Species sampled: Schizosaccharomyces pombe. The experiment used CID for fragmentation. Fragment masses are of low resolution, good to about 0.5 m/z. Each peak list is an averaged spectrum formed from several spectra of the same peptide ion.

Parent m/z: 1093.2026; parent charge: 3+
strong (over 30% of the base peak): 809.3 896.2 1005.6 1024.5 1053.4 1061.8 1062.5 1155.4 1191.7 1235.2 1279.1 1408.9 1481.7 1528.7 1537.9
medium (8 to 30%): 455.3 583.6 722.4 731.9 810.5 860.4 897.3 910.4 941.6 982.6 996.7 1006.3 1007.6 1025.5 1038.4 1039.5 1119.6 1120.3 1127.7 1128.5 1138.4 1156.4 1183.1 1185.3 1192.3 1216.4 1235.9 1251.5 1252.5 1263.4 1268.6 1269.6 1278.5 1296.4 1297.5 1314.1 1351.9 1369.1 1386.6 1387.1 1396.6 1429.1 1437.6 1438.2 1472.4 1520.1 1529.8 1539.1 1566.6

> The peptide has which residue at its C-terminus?
K, that is, lysine.

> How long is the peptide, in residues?
31 residues in total.

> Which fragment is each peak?
y(7) at 722.4, y(8) at 809.3, b(8) at 860.4, y(9) at 896.2, y(9) M+1 at 897.3, b(17)++ at 941.6, y(19)++ at 982.6, b(19)++ at 1005.6, y(10)-H2O at 1006.3, y(10) at 1024.5, y(10) M+1 at 1025.5, b(20)++ at 1062.5, b(21)++ at 1127.7, y(11)-NH3 at 1138.4, y(11) at 1155.4, y(11) M+1 at 1156.4, b(22)++ at 1191.7, b(23)++ at 1235.2, y(12)-NH3 at 1251.5, y(12)-NH3 M+1 at 1252.5, y(12) at 1268.6, b(24)-H2O++ at 1269.6, b(24)++ at 1279.1, y(26)++ at 1386.6, y(14) at 1396.6, b(26)++ at 1408.9, b(27)++ or y(27)++ at 1437.6, b(29)-H2O++ at 1528.7, b(29)++ at 1537.9

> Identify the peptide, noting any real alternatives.
EFGATPEKPEEVPLDELGAIMQSSFNGSLGK
Est. probability: 99%
Close rivals: none

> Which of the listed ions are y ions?
y7, y8, y9, y10, y11, y12, y14, y19 and y26.

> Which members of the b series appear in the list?
b8, b17, b19, b20, b21, b22, b23, b24, b26 and b29.